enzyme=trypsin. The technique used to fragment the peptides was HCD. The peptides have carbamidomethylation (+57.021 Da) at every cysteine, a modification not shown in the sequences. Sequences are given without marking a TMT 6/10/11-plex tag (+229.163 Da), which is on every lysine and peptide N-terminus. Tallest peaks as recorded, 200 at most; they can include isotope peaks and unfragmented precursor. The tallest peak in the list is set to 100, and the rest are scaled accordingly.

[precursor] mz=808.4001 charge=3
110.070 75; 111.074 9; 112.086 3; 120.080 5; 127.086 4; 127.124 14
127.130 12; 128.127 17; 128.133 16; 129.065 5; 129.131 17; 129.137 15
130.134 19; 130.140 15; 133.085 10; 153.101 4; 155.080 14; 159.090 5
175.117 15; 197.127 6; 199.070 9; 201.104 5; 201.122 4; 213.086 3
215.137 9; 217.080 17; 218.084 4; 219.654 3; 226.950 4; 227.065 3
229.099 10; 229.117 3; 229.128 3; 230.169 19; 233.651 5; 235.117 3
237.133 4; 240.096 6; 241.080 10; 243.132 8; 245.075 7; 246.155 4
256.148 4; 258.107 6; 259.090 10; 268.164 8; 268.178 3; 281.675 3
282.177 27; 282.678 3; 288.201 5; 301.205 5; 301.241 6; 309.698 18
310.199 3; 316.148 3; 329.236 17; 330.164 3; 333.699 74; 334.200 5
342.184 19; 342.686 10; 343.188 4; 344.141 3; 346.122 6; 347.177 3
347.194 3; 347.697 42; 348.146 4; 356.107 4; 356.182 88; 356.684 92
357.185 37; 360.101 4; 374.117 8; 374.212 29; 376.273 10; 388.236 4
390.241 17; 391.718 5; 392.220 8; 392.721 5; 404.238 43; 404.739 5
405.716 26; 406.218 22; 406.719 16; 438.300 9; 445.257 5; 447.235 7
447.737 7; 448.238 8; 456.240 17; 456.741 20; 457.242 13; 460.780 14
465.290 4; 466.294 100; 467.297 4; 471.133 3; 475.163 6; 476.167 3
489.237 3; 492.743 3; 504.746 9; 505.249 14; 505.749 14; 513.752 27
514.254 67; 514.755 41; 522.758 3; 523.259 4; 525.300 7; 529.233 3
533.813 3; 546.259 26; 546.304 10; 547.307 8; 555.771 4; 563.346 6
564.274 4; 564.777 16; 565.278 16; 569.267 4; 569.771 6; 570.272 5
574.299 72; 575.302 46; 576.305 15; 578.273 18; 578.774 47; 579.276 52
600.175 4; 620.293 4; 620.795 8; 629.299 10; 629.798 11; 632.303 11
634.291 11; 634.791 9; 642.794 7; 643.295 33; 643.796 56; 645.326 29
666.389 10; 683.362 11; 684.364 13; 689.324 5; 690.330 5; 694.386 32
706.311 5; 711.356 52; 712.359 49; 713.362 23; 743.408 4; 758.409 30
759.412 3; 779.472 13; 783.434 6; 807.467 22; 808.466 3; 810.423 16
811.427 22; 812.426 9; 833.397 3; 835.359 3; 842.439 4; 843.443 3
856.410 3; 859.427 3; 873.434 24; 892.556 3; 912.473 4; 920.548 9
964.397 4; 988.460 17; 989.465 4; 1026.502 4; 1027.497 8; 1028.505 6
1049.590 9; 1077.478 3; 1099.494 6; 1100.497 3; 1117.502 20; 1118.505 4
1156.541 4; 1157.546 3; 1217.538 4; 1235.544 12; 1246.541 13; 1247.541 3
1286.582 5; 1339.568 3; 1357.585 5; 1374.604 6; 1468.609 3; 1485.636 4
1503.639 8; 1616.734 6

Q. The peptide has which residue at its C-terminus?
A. Arginine, written R.

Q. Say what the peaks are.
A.
110.070 → imm. H
111.074 → imm. H M+1
112.086 → imm. R-NH3
127.124 → reporter ion
127.130 → reporter ion
128.127 → reporter ion
128.133 → reporter ion
129.131 → reporter ion
129.137 → reporter ion
130.134 → reporter ion
130.140 → reporter ion
175.117 → y1
229.128 → y2-NH3
230.169 → whole tag
233.651 → b2++
246.155 → y2
282.177 → b3++
282.678 → b3++ M+1
301.241 → a1
329.236 → b1
342.184 → int. PMI
343.188 → int. PMI M+1
344.141 → int. DDL
347.697 → b4++
356.107 → int. EED-H2O
360.101 → int. EDD
374.117 → int. EED
374.212 → y3
404.238 → b5++
404.739 → b5++ M+1
438.300 → a2
460.780 → b6++
466.294 → b2
467.297 → b2 M+1
489.237 → y4
525.300 → b7++
529.233 → y5-NH3
546.259 → y5
563.346 → b3
645.326 → y6
666.389 → a4
694.386 → b4
712.359 → int. PMILEQ
713.362 → int. PMILEQ M+1
758.409 → y7
759.412 → y7 M+1
833.397 → b12++
856.410 → y8-NH3
873.434 → y8
892.556 → a6
920.548 → b6
988.460 → y9
989.465 → y9 M+1
1049.590 → b7
1099.494 → y10-H2O
1100.497 → y10-H2O M+1
1117.502 → y10
1118.505 → y10 M+1
1246.541 → y11
1247.541 → y11 M+1
1357.585 → y12-NH3
1374.604 → y12
1485.636 → y13-H2O
1503.639 → y13
1616.734 → y14

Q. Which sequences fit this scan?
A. VHPMILEQEEDDLVGDQAR
Reliability: almost certain
Runners-up: none close

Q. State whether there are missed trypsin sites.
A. No, none.